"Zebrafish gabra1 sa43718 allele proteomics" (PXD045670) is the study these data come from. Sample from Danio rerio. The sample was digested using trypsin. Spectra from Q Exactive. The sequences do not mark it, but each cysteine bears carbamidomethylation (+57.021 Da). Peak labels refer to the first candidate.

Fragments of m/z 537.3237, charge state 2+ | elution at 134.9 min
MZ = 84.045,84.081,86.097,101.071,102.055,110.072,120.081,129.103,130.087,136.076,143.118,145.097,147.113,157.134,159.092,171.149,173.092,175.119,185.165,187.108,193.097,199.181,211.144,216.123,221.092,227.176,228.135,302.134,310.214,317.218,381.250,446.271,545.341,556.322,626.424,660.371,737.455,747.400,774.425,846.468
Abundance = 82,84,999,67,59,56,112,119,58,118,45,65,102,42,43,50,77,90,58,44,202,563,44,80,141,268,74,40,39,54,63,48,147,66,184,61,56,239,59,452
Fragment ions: y1 +R (175.119) | y4 +VTA (446.271) | y5 +V (545.341) | y6 +D (660.371) | y7 +S (747.400) | y8 +V (846.468) | b2 +II (227.176) | a2 (199.181) | int(TA-CO) (145.097) | int(TA) (173.092) | int(VS) (187.108) | int(VSD) (302.134) | L/I immonium (86.097)
Best match: IIVSDVVTAR via the M+1 peak - 90%
Modifications: none
Elemental formula: C47H85N13O15
Intensity explained: 59%
Backbone bonds with an ion: 6 of 9
Residues whose order the peaks leave open: V7-A9